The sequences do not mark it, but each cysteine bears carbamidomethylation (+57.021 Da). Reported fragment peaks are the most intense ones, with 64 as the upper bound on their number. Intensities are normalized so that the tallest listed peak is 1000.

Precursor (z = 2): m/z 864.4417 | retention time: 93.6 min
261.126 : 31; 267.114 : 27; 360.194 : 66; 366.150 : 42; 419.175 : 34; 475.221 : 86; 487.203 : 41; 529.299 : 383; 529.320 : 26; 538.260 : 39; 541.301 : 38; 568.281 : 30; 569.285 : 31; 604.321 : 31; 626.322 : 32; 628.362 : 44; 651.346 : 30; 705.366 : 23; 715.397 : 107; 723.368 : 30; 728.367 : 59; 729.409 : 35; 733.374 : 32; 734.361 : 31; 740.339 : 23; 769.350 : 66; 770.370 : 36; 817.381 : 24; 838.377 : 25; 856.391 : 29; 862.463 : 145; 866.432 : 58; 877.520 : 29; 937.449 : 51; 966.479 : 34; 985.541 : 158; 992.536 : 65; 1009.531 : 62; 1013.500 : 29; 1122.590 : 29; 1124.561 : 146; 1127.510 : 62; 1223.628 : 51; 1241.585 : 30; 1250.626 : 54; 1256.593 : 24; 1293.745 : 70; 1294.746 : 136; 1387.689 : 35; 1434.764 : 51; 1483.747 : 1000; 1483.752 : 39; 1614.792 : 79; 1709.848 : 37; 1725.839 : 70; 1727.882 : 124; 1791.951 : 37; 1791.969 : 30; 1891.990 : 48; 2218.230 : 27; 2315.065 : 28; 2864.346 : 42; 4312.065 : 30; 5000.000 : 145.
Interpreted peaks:
y5 529.299
y6 +V 628.362
y7 +S 715.397
y8 +F 862.463
y9 +F 1009.531
y10 +D 1124.561
y11 +V 1223.628
y13 +PY 1483.747
y14 +M 1614.792
b5 604.321
y13-H2O 2+ 733.374
int(PYV) 360.194
int(PYVD) 475.221
int(PYVDFF) 769.350
Putative IDs:
- LMPYVDFFSVPLDGK (almost certain)
Mods: none
Formula: C83H122N16O22S
Calculated mass: 1726.8640 Da
Precursor error: +2.8 ppm
Intensity explained: 50%

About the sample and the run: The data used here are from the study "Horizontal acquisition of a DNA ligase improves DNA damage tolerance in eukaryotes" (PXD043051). The sample derives from Adineta vaga. Sample conditions: material: whole animal soluble protein extract. Digestion protease: trypsin. Recorded on timsTOF Pro.